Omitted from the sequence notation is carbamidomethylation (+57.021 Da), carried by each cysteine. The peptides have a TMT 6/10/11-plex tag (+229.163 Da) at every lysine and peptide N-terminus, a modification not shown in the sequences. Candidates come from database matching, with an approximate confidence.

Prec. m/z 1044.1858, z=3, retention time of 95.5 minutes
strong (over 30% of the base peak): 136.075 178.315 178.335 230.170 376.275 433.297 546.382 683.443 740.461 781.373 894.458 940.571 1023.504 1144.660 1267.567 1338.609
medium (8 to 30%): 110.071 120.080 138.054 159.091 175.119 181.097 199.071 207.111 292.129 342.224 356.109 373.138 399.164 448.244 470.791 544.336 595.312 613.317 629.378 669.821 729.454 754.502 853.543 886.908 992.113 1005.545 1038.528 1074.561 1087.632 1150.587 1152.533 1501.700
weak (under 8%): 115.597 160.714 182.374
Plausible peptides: {"MSFGEIEEDAYQEDLGFSLGHLGK": "almost certain, 99%"}
Modified residues: only the fixed ones; Monoisotopic mass: 3129.5371 Da; Intensity explained: 70%; Protein: U4/U6 small nuclear ribonucleoprotein Prp31 (PRPF31, Q8WWY3); Protein's organism: Homo sapiens; Precursor neutral mass: 3129.536 Da
Assigned peaks:
Imm-H: 110.071
Imm-F: 120.080
Imm-Y: 136.075
cleaved tag: 230.170
int(YQ): 292.129
y4(2+): 342.224
int(QED): 373.138
y1: 376.275
y2: 433.297
b2: 448.244
y7(2+): 470.791
y3: 546.382
b3: 595.312
y10(2+): 629.378
y4: 683.443
y5: 740.461
b5: 781.373
y6: 853.543
b6: 894.458
y7: 940.571
b7: 1023.504
y8: 1087.632
y9: 1144.660
b8: 1152.533
b9: 1267.567
b10: 1338.609

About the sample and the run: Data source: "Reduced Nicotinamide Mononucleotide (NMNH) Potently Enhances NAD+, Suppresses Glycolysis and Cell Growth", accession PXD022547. The sample originates from Homo sapiens. Experimental condition: material: cultured cells. Enzymatic digestion was performed using trypsin. These are HCD spectra acquired on Orbitrap Fusion Lumos.